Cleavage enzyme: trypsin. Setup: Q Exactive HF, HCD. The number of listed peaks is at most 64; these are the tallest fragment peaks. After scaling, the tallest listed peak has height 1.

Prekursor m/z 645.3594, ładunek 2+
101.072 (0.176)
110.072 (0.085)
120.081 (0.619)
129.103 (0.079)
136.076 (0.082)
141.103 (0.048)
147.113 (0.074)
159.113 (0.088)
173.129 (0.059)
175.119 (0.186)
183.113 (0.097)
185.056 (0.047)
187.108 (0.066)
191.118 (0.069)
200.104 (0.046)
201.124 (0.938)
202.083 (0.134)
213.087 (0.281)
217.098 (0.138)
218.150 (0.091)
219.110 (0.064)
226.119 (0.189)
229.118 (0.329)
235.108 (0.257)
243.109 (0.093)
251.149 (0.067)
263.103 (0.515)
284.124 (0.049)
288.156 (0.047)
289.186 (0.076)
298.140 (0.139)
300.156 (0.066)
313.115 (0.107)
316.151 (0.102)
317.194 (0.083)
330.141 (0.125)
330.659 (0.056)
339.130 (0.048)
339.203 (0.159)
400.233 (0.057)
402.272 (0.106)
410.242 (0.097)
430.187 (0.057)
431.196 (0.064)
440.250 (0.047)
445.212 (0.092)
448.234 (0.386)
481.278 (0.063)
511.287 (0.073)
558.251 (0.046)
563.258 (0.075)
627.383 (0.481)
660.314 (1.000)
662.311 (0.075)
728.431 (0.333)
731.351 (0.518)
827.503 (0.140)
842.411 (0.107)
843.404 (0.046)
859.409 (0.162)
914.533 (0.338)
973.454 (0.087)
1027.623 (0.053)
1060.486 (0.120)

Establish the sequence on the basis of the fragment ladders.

A precursor at m/z 645.3594 with charge 2+ means a neutral mass of 1288.704 Da.

y ladder, read from the C-terminal end, beginning with water plus a proton (19.018):
y1 147.113: +128.095 = K
y2 218.150: +71.037 = A
y3 289.186: +71.036 = A
y4 402.272: +113.086 = L/I
y6 627.383: +225.111 = a mass that would fit P + Q
y7 728.431: +101.048 = T
y8 827.503: +99.072 = V
y9 914.533: +87.030 = S
y10 1027.623: +113.090 = L/I
Step from the last y ion to MH+: 262.09 = a mass that would fit D + F, or M + M

Reading, N- to C-terminus: (262.09 Da)LSVT(225.111 Da)LAAK (unresolved stretches are given as masses). Each L may be isoleucine.

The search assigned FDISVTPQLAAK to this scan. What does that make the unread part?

262.09: FD, 262.095 by calculation
225.111: PQ, 225.111 by calculation
Total: 1288.703 Da calculated, 1288.704 Da from the precursor.

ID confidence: 0.99
Labelled peaks: 101.072: immonium Q; 120.081: immonium F; 129.103: y1-H2O; 147.113: y1; 201.124: y2-NH3; 218.150: y2; 235.108: a2; 263.103: b2; 288.156: internal SVT; 289.186: y3; 298.140: internal DIS-H2O; 316.151: internal DIS; 339.203: internal PQL; 402.272: y4; 410.242: internal PQLA; 440.250: internal TPQL; 445.212: b4-H2O; 481.278: internal PQLAA; 627.383: y6; 728.431: y7; 827.503: y8; 914.533: y9; 1027.623: y10